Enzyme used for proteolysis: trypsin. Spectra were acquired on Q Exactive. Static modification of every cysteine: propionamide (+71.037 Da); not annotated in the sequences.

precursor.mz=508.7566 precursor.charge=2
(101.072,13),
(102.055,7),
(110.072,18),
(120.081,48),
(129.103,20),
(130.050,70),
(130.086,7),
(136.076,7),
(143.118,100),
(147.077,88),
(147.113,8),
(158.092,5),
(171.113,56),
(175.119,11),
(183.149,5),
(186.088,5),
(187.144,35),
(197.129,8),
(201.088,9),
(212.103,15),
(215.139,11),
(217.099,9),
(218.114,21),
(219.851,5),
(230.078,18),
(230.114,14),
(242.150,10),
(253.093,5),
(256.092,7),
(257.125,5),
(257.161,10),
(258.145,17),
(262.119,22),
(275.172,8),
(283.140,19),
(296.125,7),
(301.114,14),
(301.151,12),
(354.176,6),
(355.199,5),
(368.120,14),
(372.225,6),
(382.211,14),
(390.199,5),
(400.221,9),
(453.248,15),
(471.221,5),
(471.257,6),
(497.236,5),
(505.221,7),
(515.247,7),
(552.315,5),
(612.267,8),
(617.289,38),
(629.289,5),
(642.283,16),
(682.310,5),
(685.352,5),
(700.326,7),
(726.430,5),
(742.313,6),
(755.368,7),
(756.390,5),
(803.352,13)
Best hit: AVAGTAVDNAQ
Certainty: confident
Molecular formula: C41H69N13O17; Calculated monoisotopic mass: 1015.4934 Da; Explained intensity: 57%; Neutral mass: 1015.499 Da
Peak assignments: Imm-Q (101.072); y1-NH3 (130.050); a2 (143.118); y1 (147.077); internal-NA-CO (158.092); b2 (171.113); internal-NA (186.088); y2-NH3 (201.088); internal-AGT-H2O (212.103); y2 (218.114); internal-DN (230.078); internal-AGT (230.114); b3 (242.150); internal-DNA (301.114); internal-AGTA (301.151); a5 (372.225); b5-H2O (382.211); b5 (400.221); b6-H2O (453.248); b6 (471.257); b7-H2O (552.315); y6 (617.289); b8 (685.352); y7-H2O (700.326)